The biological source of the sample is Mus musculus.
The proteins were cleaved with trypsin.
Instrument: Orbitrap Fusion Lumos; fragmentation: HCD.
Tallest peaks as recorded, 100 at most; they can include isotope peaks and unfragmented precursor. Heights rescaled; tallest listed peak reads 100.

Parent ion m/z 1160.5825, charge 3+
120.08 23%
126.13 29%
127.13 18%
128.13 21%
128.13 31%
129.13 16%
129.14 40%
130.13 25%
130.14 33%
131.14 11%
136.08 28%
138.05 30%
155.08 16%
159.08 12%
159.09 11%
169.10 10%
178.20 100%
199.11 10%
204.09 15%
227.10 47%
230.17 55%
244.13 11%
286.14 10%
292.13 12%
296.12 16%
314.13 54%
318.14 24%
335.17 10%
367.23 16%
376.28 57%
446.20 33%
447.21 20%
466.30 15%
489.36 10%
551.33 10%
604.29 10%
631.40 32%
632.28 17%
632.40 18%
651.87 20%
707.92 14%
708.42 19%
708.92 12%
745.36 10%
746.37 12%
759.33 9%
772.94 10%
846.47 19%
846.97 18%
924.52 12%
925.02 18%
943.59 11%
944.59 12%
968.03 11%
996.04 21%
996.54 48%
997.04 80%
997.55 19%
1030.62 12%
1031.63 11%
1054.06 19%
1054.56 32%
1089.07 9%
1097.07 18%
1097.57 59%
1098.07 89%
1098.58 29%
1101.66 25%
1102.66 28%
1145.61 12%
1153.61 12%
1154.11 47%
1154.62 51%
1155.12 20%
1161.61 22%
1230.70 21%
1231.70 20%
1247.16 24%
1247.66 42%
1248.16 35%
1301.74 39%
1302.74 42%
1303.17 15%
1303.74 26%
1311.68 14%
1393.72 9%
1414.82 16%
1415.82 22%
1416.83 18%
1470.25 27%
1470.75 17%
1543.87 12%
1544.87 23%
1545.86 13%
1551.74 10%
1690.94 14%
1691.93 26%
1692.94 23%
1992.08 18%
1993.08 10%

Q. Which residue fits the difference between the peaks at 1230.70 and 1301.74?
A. The spacing comes out at 71.04. That corresponds to alanine (A), residue mass 71.04.

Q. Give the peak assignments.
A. 376.28 y1 +K[TMT6plex], 631.40 y4 +PGT, 943.59 y7 +GVR, 1030.62 y8 +S, 1101.66 y9 +A, 551.33 y9++, 1230.70 y10 +E, 1301.74 y11 +A, 1414.82 y12 +I, 707.92 y12++, 1543.87 y13 +E, 1690.94 y14 +F, 996.04 y18++, 1097.07 y20++ +SD, 1153.61 y21++ +L, 159.08 b2 +SA, 244.13 internal-SGV, 296.12 internal-PES-H2O, 314.13 internal-PES, 318.14 internal-PGY, 446.20 internal-PGYQ, 632.28 internal-PGYQW, 745.36 internal-PGYQWL, 120.08 imm(F), 136.08 imm(Y), 159.09 imm(W), 230.17 cleaved tag, 126.13 reporter ion, 127.13 reporter ion, 128.13 reporter ion, 128.13 reporter ion, 129.13 reporter ion, 129.14 reporter ion, 130.13 reporter ion, 130.14 reporter ion, 131.14 reporter ion, 447.21 internal-PGYQ iso1, 632.40 y4 iso1, 708.42 y12++ iso1, 708.92 y12++ iso2, 944.59 y7 iso1, 996.54 y18++ iso1, 997.04 y18++ iso2, 997.55 y18++ iso3, 1031.63 y8 iso1, 1102.66 y9 iso1, 1231.70 y10 iso1, 1302.74 y11 iso1, 1303.74 y11 iso2, 1415.82 y12 iso1, 1416.83 y12 iso2, 1691.93 y14 iso1, 1692.94 y14 iso2

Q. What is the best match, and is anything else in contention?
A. SAAPESPGYQWLSDGSGVFEIAEASGVRPGTK[TMT6plex]
How sure: 99%

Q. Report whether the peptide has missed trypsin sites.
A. No, none.

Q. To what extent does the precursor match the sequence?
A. The calculated value is m/z 1160.5809, and the resulting error is +1.4 ppm.

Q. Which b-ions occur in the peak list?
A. b2.

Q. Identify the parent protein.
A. Heat shock protein 75 kDa, mitochondrial (Trap1, Q9CQN1), residues 223 to 254.